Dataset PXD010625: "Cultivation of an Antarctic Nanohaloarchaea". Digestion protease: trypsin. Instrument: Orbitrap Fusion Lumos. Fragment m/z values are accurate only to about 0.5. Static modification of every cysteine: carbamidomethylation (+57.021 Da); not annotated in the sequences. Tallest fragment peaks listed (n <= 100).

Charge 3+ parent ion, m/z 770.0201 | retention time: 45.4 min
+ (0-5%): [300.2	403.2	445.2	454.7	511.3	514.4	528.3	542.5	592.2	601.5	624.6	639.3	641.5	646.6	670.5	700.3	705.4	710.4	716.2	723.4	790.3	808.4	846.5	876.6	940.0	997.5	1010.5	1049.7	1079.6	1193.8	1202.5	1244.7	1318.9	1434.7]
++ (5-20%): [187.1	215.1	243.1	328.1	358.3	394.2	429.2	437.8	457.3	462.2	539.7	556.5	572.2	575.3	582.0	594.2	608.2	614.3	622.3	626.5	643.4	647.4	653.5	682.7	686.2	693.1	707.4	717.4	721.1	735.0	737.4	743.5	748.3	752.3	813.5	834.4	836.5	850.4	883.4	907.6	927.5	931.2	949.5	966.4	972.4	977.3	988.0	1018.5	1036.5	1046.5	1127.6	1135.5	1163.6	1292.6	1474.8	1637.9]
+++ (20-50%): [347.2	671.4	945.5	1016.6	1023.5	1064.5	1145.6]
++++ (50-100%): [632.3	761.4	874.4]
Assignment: DVLEDVYDDVEAAIEGLDGDR - confident
PTMs: none
Backbone bonds with an ion: 17 of 20
Measured neutral mass: 2307.038 Da
Matched peaks:
347.2 → y3 +GDR
462.2 → y4 +D
575.3 → y5 +L
632.3 → y6 +G
761.4 → y7 +E
874.4 → y8 +I
437.8 → y8^2
945.5 → y9 +A
1016.6 → y10 +A
1145.6 → y11 +E
1244.7 → y12 +V
1474.8 → y14 +DD
1637.9 → y15 +Y
215.1 → b2 +DV
328.1 → b3 +L
457.3 → b4 +E
572.2 → b5 +D
671.4 → b6 +V
834.4 → b7 +Y
949.5 → b8 +D
1064.5 → b9 +D
1163.6 → b10 +V
582.0 → b10^2
1292.6 → b11 +E
682.7 → b12^2 +A
1434.7 → b13 +A
445.2 → y4-NH3
743.5 → y7-H2O
927.5 → y9-H2O
1046.5 → b9-H2O
187.1 → a2
300.2 → a3
643.4 → a6
1036.5 → a9